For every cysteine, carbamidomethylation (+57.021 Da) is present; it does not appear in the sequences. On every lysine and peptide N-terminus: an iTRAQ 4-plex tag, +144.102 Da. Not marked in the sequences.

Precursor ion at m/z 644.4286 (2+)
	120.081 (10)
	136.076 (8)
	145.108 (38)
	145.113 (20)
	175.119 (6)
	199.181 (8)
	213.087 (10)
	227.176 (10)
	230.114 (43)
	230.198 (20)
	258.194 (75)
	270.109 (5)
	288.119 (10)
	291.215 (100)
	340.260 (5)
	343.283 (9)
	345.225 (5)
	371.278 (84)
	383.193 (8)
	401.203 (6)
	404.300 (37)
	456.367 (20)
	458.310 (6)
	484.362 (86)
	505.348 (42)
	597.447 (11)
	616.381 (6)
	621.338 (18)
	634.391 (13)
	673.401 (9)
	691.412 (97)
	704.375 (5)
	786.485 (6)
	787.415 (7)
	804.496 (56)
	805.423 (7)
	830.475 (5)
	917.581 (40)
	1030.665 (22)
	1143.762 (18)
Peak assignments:
whole tag	145.11
internal IL-28	199.18
internal IL	227.18
a(1)	230.20
b(1)	258.19
internal GET-18	270.11
internal GET	288.12
y(1)	291.22
internal ILI	340.26
a(2)	343.28
b(2)	371.28
internal IGET	401.20
y(2)	404.30
a(3)	456.37
b(3)	484.36
y(3)	505.35
b(4)	597.45
y(4)-18	616.38
y(4)	634.39
y(5)-18	673.40
y(5)	691.41
y(6)-18	786.49
y(6)	804.50
y(7)	917.58
y(8)	1030.67
Candidate: LILIGETIK
Reliability: 99%
Modifications: only the fixed ones
Chemical formula: C55[13C]6H110N12[15N]2O15
Monoisotopic mass: 1286.8417 Da
Precursor mass error: +0.7 ppm
Backbone bonds with an ion: 8 of 8
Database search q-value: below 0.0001
Precursor neutral mass: 1286.843 Da
Stretches of unproven order: none

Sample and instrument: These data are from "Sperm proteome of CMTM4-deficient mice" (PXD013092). This sample is of Mus musculus origin. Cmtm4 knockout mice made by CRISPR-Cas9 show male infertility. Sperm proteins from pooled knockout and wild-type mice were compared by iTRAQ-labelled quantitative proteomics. Sample conditions: material: sperm; itraq mix: Cmtm4 knockout and wild type. Digestion: trypsin. Recorded on Q Exactive.